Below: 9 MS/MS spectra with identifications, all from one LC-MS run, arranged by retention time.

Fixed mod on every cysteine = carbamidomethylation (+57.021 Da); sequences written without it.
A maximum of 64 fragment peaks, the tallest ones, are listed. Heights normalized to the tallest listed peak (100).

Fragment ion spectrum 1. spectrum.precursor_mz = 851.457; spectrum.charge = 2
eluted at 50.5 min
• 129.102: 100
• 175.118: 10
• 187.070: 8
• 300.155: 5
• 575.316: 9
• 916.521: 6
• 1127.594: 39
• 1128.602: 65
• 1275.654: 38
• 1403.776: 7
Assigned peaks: y1 175.118, b2 187.070, b3 300.155, b5 575.316, y9 1127.594
ID: DAIKFPDFIHSQKR
Confidence: 90%
Formula: C78H120N22O21; Matched intensity: 25%

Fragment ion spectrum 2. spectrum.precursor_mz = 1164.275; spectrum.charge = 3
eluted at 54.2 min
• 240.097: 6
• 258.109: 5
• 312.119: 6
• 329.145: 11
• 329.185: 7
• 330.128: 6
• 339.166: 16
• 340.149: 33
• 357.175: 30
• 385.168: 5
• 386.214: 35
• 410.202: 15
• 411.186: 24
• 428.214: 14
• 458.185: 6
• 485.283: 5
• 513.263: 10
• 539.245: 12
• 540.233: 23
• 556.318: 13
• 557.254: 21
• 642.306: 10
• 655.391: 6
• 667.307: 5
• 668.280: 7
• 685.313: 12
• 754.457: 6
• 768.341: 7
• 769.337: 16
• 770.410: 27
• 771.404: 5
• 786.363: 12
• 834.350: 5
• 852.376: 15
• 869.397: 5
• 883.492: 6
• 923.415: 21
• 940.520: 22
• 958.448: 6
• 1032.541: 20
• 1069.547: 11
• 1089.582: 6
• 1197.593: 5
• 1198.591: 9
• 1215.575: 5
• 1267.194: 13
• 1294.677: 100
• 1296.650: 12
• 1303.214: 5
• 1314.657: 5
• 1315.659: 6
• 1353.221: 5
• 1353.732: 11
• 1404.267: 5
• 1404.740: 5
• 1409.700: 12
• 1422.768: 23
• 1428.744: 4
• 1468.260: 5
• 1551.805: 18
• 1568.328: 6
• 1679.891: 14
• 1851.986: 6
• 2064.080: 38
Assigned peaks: int EQ-H2O 240.097, int EQ 258.109, int EAE-H2O 312.119, int AEQ 329.145, a3 329.185, int EAE 330.128, b3-H2O 339.166, b3-NH3 340.149, b3 357.175, int PDTA 385.168, y4 386.214, b4-H2O 410.202, b4-NH3 411.186, b4 428.214, int EAEQ 458.185, y5 485.283, int PDTAK 513.263, b5-H2O 539.245, b5-NH3 540.233, y6 556.318, b5 557.254, int PDTAKE 642.306, y7 655.391, b6-H2O 667.307, b6-NH3 668.280, b6 685.313, y8 754.457, b7-H2O 768.341, b7-NH3 769.337, b7 786.363, b8-H2O 869.397, y9 883.492, y10 940.520, b9 958.448, y20^2 1032.541, y11 1069.547, b12-H2O 1197.593, b12 1215.575, y25^2 1267.194, y13 1294.677, b13-H2O 1296.650, b13 1314.657, b13+i 1315.659, y27^2 1353.221, y27^2+i 1353.732, y14-H2O 1404.740, b14-H2O 1409.700, y14 1422.768, b28^2 1468.260, y15 1551.805, y16 1679.891, y18 1851.986, y20 2064.080
ID: QVEAEQTTASGLVIPDTAKEKPQEGEVVAVGPGR
Confidence: 98%
Formula: C149H248N42O54; Matched intensity: 87%

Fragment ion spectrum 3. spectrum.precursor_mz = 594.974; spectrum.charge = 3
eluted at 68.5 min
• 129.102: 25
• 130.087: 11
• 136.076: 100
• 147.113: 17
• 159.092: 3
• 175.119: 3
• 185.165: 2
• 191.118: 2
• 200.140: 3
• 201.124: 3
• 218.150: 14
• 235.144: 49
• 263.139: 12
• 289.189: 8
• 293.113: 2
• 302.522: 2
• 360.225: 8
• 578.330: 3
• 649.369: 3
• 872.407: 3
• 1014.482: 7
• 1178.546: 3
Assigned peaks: y1-H2O 129.102, y1-NH3 130.087, Imm-Y 136.076, y1 147.113, y2-H2O 200.140, y2-NH3 201.124, y2 218.150, a2 235.144, b2 263.139, y3 289.189, int YE 293.113, y4 360.225, y6 578.330, y7 649.369
ID: VYETVREAADAAFAAAK
Confidence: 90%
Formula: C79H123N21O26; Matched intensity: 91%

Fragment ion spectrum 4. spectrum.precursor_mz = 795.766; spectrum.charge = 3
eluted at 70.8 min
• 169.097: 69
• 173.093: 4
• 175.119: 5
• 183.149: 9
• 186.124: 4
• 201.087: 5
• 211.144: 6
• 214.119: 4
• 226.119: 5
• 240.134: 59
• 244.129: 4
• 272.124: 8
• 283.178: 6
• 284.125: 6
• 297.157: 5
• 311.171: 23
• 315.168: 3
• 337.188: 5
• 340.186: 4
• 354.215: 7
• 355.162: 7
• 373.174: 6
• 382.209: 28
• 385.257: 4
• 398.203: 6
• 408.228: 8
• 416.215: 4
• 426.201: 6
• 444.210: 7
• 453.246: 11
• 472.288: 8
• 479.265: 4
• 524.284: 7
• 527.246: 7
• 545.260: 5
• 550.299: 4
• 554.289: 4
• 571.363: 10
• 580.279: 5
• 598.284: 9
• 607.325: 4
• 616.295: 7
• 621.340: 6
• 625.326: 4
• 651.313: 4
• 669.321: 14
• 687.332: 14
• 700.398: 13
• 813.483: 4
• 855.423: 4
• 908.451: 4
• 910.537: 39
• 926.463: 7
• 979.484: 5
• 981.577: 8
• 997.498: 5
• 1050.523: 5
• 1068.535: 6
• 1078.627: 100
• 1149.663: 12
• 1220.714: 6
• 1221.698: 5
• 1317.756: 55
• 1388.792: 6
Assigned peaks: int AP 169.097, int TA 173.093, y1 175.119, int PL-CO 183.149, int AE 201.087, int PL 211.144, int AAA 214.119, int AAP 240.134, a3 244.129, b3 272.124, int AAPA 311.171, int ATAA 315.168, int PAAP 337.188, int PLE 340.186, b4-H2O 355.162, b4 373.174, int PAAAA 382.209, y3 385.257, int PAAPA 408.228, a5 416.215, b5-H2O 426.201, b5 444.210, y4 472.288, int PAAAAP 479.265, b6-H2O 527.246, b6 545.260, y5 571.363, b7-H2O 598.284, b7 616.295, b8-H2O 669.321, b8 687.332, y6 700.398, y7 813.483, b10 855.423, b11-H2O 908.451, y8 910.537, b11 926.463, b12-H2O 979.484, y9 981.577, b12 997.498, b13-H2O 1050.523, b13 1068.535, y10 1078.627, y11 1149.663, y12 1220.714, y13 1317.756, y14 1388.792
ID: AAETATAAPAAAAPAAPAPLEVSPLR
Confidence: 99%
Formula: C105H173N29O34; Matched intensity: 87%

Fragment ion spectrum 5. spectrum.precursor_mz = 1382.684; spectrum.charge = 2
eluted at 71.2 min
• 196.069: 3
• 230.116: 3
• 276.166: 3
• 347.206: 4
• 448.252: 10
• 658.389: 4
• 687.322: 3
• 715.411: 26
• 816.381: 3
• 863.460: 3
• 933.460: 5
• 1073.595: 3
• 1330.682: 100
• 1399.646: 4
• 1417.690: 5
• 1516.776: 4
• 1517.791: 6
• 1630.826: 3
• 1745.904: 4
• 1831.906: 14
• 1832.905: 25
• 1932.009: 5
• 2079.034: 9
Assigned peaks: int TQ 230.116, y2 276.166, y3 347.206, y4 448.252, y6 658.389, b7 687.322, y7 715.411, b8-H2O 816.381, b9 933.460, y11 1073.595, y13 1330.682, y15 1516.776, y15+i 1517.791, y16 1630.826, y18 1831.906, y18+i 1832.905
ID: AGVTTQEFVSNNSVPCGSTIGPITATR
Confidence: 90%
Formula: C116H190N34O42S; Matched intensity: 87%

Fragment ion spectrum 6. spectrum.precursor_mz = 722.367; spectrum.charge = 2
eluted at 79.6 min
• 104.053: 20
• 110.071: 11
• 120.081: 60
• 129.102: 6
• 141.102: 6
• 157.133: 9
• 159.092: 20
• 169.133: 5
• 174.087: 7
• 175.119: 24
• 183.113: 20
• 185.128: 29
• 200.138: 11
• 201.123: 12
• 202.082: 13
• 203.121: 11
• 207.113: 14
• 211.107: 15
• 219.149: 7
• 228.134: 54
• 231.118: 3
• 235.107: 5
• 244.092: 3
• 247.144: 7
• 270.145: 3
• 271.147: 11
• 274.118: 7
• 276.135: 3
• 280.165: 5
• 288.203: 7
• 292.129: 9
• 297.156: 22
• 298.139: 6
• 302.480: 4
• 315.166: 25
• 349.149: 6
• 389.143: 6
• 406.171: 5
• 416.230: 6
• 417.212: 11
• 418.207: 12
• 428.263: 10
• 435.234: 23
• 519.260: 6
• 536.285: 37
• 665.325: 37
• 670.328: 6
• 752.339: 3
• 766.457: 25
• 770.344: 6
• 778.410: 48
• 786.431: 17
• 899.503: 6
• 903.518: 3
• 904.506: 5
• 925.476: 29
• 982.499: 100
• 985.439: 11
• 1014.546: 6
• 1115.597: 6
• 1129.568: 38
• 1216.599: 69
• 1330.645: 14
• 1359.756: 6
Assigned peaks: Imm-F 120.081, int NS-CO 174.087, y1 175.119, a2 200.138, int NS 202.082, int SF-CO 207.113, b2-NH3 211.107, b2 228.134, int SF 235.107, int SFG-H2O 274.118, int SFG 292.129, b3-H2O 297.156, b3-NH3 298.139, b3 315.166, int NSF 349.149, int NSFG 406.171, y3-NH3 418.207, y3 435.234, b5 519.260, y4 536.285, y5 665.325, y6 778.410, y7 925.476, y8 982.499, y9 1129.568, y10 1216.599, y11 1330.645
ID: INSFGFIETPYR
Confidence: 99%
Formula: C68H98N16O19; Matched intensity: 68%

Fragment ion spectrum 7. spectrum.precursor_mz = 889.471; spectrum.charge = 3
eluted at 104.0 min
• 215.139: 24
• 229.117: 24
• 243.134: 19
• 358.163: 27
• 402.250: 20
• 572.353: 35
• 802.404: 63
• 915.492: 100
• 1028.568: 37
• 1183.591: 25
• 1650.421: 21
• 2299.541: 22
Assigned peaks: a2 215.139, int LD 229.117, b2 243.134, int EVE 358.163, y3 402.250, y5 572.353, y7 802.404, y8 915.492, y9 1028.568
ID: EILDSRGNPTVEVEVLLDDGIVQR
Confidence: 90%
Formula: C114H192N32O41; Matched intensity: 84%

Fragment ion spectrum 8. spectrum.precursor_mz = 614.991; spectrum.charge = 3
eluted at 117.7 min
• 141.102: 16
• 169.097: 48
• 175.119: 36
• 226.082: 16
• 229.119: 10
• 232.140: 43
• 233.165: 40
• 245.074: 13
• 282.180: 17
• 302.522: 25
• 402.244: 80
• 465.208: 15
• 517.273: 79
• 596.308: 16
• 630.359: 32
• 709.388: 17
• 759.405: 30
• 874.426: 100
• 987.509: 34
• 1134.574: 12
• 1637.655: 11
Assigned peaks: int AP-CO 141.102, int AP 169.097, y1 175.119, b2-H2O 226.082, int ID 229.119, y2 232.140, int PAI 282.180, y4 402.244, b5-H2O 465.208, y5 517.273, b6 596.308, y6 630.359, b7 709.388, y7 759.405, y8 874.426, y9 987.509, y10 1134.574
ID: ENAPAIIFIDEIDAVGR
Confidence: 99%
Formula: C82H131N21O27; Matched intensity: 87%

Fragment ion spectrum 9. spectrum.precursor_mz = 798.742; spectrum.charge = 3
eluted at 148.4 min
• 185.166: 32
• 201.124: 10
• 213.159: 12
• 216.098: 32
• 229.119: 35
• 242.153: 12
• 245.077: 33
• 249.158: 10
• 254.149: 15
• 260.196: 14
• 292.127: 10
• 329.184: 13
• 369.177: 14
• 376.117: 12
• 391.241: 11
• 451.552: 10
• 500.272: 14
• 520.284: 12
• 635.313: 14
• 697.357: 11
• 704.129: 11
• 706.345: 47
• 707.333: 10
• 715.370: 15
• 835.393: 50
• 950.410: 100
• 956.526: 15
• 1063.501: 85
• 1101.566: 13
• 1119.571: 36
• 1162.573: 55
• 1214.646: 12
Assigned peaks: int LV-CO 185.166, int LS 201.124, int LV 213.159, int SQ 216.098, int LD 229.119, int QL 242.153, int DE 245.077, b3-H2O 254.149, y2 260.196, int LSQ 329.184, b4-H2O 369.177, int DEM 376.117, y3 391.241, b5 500.272, y4 520.284, y5 635.313, b7-H2O 697.357, y6 706.345, b7 715.370, y7 835.393, y8 950.410, y9 1063.501, b10-H2O 1101.566, b10 1119.571, y10 1162.573, b11-H2O 1214.646
ID: GTLDLSQLQYLVLDEADEMLK
Confidence: 99%
Formula: C105H172N24O37S; Matched intensity: 92%

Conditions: The biological source of the sample is Microbacterium sp. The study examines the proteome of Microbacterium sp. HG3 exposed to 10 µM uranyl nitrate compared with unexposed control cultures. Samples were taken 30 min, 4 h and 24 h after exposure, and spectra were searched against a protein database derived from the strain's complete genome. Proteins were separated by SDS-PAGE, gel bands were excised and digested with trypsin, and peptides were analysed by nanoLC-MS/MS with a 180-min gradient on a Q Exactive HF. The sample was digested using trypsin. Recorded on Q Exactive HF.